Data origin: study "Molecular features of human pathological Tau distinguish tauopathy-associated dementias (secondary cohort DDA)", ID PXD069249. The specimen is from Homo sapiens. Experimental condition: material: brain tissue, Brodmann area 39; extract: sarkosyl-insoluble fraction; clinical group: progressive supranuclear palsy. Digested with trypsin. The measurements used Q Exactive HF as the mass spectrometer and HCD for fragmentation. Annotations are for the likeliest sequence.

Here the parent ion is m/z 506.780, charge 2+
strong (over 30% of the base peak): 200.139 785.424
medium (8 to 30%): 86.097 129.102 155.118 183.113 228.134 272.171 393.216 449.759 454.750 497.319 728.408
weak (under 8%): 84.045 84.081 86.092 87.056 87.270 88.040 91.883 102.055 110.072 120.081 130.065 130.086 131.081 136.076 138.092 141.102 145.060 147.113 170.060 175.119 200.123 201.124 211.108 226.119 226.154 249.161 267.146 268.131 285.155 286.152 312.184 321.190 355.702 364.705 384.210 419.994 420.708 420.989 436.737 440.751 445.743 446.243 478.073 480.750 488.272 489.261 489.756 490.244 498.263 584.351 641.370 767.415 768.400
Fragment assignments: y1 +R at 175.12, y7 at 728.41, y7++ at 364.71, y8 +G at 785.42, y8++ at 393.22, b2 +LN at 228.13, b3 +G at 285.16, y7-H2O++ at 355.70, y8-NH3 at 768.40, y8-H2O++ at 384.21, b2-NH3 at 211.11, b3-H2O at 267.15, b3-NH3 at 268.13, a2 at 200.14, p-NH3++ at 498.26, imm Q-NH3 at 84.05, imm L/I at 86.10, imm N at 87.06
Peptide call: LNGQSPGLAR - leaning
Precursor neutral mass: 1011.545 Da